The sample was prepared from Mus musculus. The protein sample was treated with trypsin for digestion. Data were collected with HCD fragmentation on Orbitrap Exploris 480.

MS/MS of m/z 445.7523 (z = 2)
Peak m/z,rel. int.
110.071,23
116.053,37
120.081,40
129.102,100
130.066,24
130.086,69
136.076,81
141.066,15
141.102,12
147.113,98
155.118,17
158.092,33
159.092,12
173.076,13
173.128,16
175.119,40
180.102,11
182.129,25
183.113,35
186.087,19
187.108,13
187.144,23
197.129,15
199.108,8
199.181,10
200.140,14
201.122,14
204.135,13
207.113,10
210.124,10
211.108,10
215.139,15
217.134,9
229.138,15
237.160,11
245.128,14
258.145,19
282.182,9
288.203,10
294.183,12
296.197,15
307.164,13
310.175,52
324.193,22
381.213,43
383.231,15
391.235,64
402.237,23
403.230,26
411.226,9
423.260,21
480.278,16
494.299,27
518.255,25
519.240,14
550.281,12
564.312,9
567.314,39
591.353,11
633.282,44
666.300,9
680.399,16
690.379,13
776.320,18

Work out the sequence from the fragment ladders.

The precursor has m/z 445.7523 and charge 2+, which gives a neutral mass of 889.490 Da.

y ladder, starting at 19.018 for water plus a proton, read from the C-terminus:
y1 147.113: +128.095 = K
y2 310.175: +163.062 = Y
y3 381.213: +71.038 = A
y4 480.278: +99.065 = V
From the last y ion up to MH+: 410.22 = residues not identified by this step

b ions in order from the N-terminus, measured from a proton (1.007):
b2 197.129: +196.122 = tentatively P + V, order unknown
b3 296.197: +99.068 = V
b4 411.226: +115.029 = D

What the steps support is [gap 196.122]VDVAYK; they leave the rest open.

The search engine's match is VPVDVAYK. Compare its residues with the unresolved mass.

VP accounts for the 196.122 gap (calc. 196.121).
Peptide mass: 889.491 Da (calculated).

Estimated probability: 0.99
Peak annotations:
129.10	y1-H2O
130.09	y1-NH3
136.08	imm. Y
147.11	y1
197.13	b2
296.20	b3
310.18	y2
381.21	y3
383.23	a4
411.23	b4
480.28	y4